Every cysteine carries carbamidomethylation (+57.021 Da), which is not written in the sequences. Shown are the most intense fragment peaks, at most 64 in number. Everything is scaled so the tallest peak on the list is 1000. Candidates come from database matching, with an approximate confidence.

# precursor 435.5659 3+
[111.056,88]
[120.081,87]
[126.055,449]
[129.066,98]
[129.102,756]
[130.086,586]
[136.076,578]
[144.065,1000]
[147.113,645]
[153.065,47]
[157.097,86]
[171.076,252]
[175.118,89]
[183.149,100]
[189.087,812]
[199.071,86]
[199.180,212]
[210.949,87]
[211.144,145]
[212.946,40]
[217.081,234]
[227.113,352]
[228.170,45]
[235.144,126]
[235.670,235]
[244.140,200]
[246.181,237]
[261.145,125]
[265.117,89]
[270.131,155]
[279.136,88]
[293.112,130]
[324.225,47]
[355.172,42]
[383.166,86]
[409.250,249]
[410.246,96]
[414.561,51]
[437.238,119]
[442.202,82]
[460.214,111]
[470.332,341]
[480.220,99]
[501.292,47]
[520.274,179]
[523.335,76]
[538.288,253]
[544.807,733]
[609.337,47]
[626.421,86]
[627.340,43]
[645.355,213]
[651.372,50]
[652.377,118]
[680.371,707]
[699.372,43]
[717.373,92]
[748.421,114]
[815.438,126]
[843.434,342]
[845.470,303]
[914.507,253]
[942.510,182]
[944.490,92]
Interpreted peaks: 147.113 is y1, 246.181 is y2, 538.288 is y4, 651.372 is y5, 748.421 is y6, 845.470 is y7, 501.292 is y8++, 544.807 is y9++, 217.081 is b2, 460.214 is b4, 279.136 is b5++, 129.102 is y1-H2O, 130.086 is y1-NH3, 228.170 is y2-H2O, 520.274 is y4-H2O, 199.071 is b2-H2O, 442.202 is b4-H2O, 270.131 is b5-H2O++, 189.087 is a2, 183.149 is internal PL-CO, 211.144 is internal PL, 244.140 is internal SR, 265.117 is internal EY-CO, 293.112 is internal EY, 437.238 is internal PPLE, 699.372 is internal PPLEYV, 136.076 is immonium Y
Top candidate: DTSRPPLEYVK
Confidence: 99%
Mods: none
Molecular formula: C58H93N15O19
Precursor error: -1.0 ppm
Explained intensity: 51%
Bonds covered: 8 of 10

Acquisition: The sample material stems from Homo sapiens. Ion dissociation was performed by HCD.